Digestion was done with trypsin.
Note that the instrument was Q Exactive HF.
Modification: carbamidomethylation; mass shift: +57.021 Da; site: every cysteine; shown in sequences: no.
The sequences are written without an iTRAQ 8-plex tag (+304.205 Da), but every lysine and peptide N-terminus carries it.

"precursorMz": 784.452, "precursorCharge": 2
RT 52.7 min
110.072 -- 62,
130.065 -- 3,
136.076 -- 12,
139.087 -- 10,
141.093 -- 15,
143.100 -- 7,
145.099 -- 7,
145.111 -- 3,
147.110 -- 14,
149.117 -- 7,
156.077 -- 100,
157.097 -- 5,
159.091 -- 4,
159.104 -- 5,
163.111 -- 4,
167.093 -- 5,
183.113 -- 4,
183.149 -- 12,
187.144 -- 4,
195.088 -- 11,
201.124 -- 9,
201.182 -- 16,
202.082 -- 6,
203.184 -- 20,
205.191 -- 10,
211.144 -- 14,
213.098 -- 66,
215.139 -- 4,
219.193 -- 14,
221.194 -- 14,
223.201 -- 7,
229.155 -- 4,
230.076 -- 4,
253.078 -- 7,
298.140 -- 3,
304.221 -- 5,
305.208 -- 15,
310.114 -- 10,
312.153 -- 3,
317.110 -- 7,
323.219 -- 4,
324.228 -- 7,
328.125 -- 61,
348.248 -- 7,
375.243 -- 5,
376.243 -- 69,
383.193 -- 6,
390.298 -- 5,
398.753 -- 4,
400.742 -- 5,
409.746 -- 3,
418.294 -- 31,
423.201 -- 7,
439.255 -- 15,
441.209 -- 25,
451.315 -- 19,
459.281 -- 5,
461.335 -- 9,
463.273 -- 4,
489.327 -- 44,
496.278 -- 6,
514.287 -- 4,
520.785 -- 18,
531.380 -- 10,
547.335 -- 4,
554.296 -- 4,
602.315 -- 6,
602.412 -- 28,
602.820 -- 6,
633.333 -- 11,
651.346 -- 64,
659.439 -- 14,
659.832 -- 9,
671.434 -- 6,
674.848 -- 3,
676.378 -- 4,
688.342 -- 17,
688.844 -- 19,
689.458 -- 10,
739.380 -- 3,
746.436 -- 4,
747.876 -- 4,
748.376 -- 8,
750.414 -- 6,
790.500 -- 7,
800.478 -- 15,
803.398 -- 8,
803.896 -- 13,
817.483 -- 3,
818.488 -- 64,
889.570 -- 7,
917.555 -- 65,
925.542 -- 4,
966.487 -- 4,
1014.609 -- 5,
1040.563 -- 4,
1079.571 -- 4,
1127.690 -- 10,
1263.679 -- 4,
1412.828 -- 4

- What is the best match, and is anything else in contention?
  AILSEVPLIDGH [firm, 99%]

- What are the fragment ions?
  156.08 is y1; 213.10 is y2; 328.13 is y3; 441.21 is y4; 554.30 is y5; 651.35 is y6; 750.41 is y7; 966.49 is y9; 1079.57 is y10; 376.24 is b1; 489.33 is b2; 602.41 is b3; 689.46 is b4; 818.49 is b5; 917.56 is b6; 1014.61 is b7; 1127.69 is b8; 1412.83 is b11; 195.09 is y2-18; 310.11 is y3-18; 423.20 is y4-18; 633.33 is y6-18; 671.43 is b4-18; 800.48 is b5-18; 348.25 is a1; 461.34 is a2; 790.50 is a5; 889.57 is a6; 183.11 is internal LS-18; 183.15 is internal PL-28; 201.12 is internal LS; 211.14 is internal PL; 324.23 is internal PLI; 439.26 is internal EVPL; 496.28 is internal PLIDG; 110.07 is imm. H